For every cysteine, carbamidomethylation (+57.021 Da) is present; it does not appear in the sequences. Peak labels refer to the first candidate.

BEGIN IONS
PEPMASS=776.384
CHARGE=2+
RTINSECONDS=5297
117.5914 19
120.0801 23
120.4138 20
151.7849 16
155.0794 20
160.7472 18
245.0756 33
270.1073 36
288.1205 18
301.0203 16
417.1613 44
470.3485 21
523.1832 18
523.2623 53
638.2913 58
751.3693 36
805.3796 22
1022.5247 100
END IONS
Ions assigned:
mz,ion
523.26,y4+
638.29,y5+ +D
751.37,y6+ +I
1022.52,y9+ +GTL
288.12,b3+ +ATD
417.16,b4+ +E
155.08,b2-H2O+
270.11,b3-H2O+
245.08,DE internal
120.08,Imm-F
Sequence: ATDEIGTLIDSFNR (90%)
Modifications: none
Cleavages seen: 6 of 13
Protein match: histidine kinase (NITMOv2_1112, A0A0K2G9B4)
Position in protein: 386-399
Neutral mass: 1550.753 Da

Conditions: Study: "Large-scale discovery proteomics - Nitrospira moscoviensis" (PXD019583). Source organism: Nitrospira moscoviensis. The proteins were cleaved with trypsin. MS used: Q Exactive.